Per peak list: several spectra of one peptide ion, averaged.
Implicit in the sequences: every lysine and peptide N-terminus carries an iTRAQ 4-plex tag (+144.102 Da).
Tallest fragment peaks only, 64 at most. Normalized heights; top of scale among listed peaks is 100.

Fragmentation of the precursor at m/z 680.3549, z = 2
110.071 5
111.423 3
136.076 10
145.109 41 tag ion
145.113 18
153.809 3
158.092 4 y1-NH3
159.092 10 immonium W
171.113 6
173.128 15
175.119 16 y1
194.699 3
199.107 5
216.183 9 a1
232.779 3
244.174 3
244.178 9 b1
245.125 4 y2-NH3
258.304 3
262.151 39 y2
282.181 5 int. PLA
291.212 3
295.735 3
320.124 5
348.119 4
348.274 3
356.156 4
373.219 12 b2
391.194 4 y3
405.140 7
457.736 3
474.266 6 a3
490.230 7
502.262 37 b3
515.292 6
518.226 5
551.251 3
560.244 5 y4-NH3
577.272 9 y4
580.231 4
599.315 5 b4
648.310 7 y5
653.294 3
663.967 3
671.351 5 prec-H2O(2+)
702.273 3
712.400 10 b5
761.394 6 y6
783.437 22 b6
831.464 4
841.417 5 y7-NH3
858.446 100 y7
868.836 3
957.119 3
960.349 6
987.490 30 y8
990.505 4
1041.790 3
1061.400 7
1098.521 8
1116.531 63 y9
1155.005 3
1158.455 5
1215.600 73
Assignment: VEEPLAWESR - 0.99
Modified residues: only the fixed ones
Molecular formula: C58[13C]3H94N15[15N]O19
Calculated mass: 1358.6952 Da
Share of listed intensity explained: 64%
Order taken from the database: none

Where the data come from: The sample derives from Plasmodium falciparum. Fragmented using HCD.